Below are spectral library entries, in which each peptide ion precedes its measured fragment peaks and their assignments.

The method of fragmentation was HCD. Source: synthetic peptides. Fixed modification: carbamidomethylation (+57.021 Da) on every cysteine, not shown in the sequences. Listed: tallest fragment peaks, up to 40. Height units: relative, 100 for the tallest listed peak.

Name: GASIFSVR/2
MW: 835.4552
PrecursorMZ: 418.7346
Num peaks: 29
120.081 1 imm F
129.066 10 b2
155.118 6
171.077 3
173.129 20 internal-SI-CO
175.119 3 y1
183.113 2 internal-SI-H2O
198.087 5 b3-H2O
201.123 8 internal-SI
216.098 12 b3
254.648 2 y4 2+
274.187 2 y2
283.176 14
301.187 4 a4
311.171 8 b4-H2O
311.190 2 y5 2+
329.182 2 b4
345.700 6 y6-H2O 2+
354.706 1 y6 2+
361.219 18 y3
374.211 2
381.219 1 y7-H2O 2+
388.208 2
409.730 10 precursor-H2O 2+
490.277 1 y4-H2O
491.259 1 y4-NH3
508.288 100 y4
621.372 12 y5
708.404 22 y6
Match probability: 0.99

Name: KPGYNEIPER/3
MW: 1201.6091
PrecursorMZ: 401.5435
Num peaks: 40
129.102 8
130.050 2
136.076 4 imm Y
175.119 38 y1
201.111 18 y3 2+
226.155 4 b2
227.102 4 internal-PE
244.094 3 internal-NE
304.161 7 y2
314.147 4
318.145 3 internal-PGY
322.655 4
323.909 3
331.169 4
336.653 6 b6-NH3 2+
345.166 6 b6 2+
370.190 4 y6-H2O 2+
379.199 5 y6 2+
383.204 9 y3-H2O
384.187 11 y3-NH3
432.187 3 internal-PGYN
446.240 4 b4
459.300 3
514.299 7 y4
543.258 4 b5-NH3
544.191 3
560.282 18 b5
561.230 8 internal-PGYNE
561.293 2
562.224 3
573.340 3
574.344 5
644.298 3
661.331 9 a6
671.312 5 b6-H2O
672.300 8 b6-NH3
673.411 2
689.325 100 b6
730.439 5
802.415 2 b7
Match probability: 0.99